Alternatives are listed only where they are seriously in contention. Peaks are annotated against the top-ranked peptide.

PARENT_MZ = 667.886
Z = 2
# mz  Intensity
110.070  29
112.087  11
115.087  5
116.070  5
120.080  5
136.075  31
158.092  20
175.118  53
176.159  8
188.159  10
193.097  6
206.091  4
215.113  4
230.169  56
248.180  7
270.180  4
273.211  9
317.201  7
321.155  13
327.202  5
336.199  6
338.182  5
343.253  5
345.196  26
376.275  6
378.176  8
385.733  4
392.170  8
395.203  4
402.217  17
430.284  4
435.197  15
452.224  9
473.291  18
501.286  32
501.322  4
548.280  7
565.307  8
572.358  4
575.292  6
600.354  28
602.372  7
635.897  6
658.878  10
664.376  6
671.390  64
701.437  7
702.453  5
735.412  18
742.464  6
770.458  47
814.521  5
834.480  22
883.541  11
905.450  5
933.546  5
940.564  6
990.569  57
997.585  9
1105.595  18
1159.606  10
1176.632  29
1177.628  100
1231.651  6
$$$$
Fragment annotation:
175.12	y1
338.18	y2
395.20	y3
452.22	y4
565.31	y5
664.38	y6
735.41	y7
834.48	y8
933.55	y9
990.57	y10
345.20	b1
402.22	b2
501.29	b3
600.35	b4
671.39	b5
770.46	b6
883.54	b7
940.56	b8
997.59	b9
158.09	y1-NH3
321.16	y2-NH3
378.18	y3-NH3
435.20	y4-NH3
548.28	y5-NH3
317.20	a1
473.29	a3
572.36	a4
742.46	a6
658.88	parent-H2O^2
270.18	VVA internal
327.20	GVVA internal
112.09	immonium R-NH3
136.08	immonium Y
230.17	whole tag
Peptide matches:
#1 [+229.1629]-DGVVAVIGGYR: 0.99
Chemical formula: C57[13C]4H100N15[15N]O17
Theoretical neutral mass: 1333.7557 Da
Backbone bonds with an ion: 10 of 10
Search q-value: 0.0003
Order taken from the database: none

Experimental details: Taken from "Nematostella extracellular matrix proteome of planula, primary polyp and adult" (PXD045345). The sample originates from Nematostella vectensis. Sample conditions: material: decellularized mesoglea (extracellular matrix). Digested with trypsin. Instrument: Q Exactive.